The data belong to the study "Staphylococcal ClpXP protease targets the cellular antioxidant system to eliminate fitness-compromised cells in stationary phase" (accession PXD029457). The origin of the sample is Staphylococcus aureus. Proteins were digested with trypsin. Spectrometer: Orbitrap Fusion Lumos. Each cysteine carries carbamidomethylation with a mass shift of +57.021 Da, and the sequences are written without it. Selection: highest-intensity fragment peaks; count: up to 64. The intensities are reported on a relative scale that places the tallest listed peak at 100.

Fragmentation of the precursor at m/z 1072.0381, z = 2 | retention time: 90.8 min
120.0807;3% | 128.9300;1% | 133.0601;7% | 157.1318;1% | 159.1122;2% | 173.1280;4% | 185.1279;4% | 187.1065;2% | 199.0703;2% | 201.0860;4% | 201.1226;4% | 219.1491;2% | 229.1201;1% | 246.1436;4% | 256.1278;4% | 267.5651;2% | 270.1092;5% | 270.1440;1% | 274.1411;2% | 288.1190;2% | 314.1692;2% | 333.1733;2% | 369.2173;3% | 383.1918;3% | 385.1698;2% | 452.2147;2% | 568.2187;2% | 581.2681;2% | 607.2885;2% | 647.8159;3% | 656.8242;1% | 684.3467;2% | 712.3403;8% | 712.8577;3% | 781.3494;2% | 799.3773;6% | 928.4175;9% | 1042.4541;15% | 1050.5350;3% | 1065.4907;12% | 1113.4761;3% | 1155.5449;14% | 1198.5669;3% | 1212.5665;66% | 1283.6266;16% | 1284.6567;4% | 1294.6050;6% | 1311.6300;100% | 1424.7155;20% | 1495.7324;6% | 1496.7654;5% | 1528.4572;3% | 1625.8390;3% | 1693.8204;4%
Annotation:
- y1 +N, 133.0601
- y2 +L, 246.1436
- y3 +S, 333.1733
- b6, 712.3403
- b7 +S, 799.3773
- b8 +E, 928.4175
- b9 +N, 1042.4541
- b10 +L, 1155.5449
- b11 +G, 1212.5665
- b12 +V, 1311.6300
- b13 +I, 1424.7155
- b13 2+, 712.8577
- b14 +A, 1495.7324
- y2-NH3, 229.1201
- b7-H2O, 781.3494
- b12-NH3, 1294.6050
- b12-NH3 2+, 647.8159
- b16-H2O, 1693.8204
- a2, 219.1491
- a6, 684.3467
- a12, 1283.6266
- internal-IA-CO, 157.1318
- internal-SV-CO, 159.1122
- internal-SL-CO, 173.1280
- internal-IA, 185.1279
- internal-SV, 187.1065
- internal-EA, 201.0860
- internal-SL, 201.1226
- internal-SVS-H2O, 256.1278
- internal-AES-H2O, 270.1092
- internal-SVS, 274.1411
- internal-AES, 288.1190
- internal-IAE, 314.1692
- F immonium, 120.0807
Call: FVEAQHSENLGVIAESVSLN, high
Elemental formula: C93H147N25O33
Share of listed intensity explained: 85%
Observed mass: 2142.062 Da
Order not shown by the fragments: F1-H6, E15-V17